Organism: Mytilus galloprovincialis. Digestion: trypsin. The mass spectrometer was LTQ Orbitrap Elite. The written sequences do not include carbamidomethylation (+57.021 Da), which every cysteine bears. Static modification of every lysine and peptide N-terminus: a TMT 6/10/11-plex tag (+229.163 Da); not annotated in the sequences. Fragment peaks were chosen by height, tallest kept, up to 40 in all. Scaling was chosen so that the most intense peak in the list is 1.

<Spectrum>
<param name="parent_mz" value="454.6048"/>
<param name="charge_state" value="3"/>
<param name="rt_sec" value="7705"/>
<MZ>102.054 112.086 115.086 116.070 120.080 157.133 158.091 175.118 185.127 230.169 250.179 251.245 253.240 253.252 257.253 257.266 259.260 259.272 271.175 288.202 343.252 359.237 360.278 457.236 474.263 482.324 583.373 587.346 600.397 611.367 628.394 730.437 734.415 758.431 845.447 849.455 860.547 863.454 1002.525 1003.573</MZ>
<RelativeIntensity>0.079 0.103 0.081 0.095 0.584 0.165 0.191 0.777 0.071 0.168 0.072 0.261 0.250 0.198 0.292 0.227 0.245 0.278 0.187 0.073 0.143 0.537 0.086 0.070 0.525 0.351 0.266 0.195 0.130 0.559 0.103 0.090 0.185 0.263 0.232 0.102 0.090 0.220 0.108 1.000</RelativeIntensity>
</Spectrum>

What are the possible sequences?
LREFIDAIR (confidence 0.99)

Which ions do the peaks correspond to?
1003.573,b6
175.118,y1
120.080,Imm-F
611.367,b3-NH3
359.237,y3
474.263,y4
482.324,b2-NH3
758.431,b4-NH3
845.447,y7-H2O
863.454,y7
587.346,y5
158.091,y1-NH3
271.175,y2-NH3
734.415,y6
230.169,intact tag
157.133,int(AI-CO)
343.252,b1
600.397,a3
1002.525,y8-NH3
628.394,b3
112.086,Imm-R-NH3
102.054,Imm-E
288.202,y2
250.179,b2(2+)
185.127,int(AI)
457.236,y4-NH3

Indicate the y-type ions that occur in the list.
y1, y2, y3, y4, y5, y6 and y7.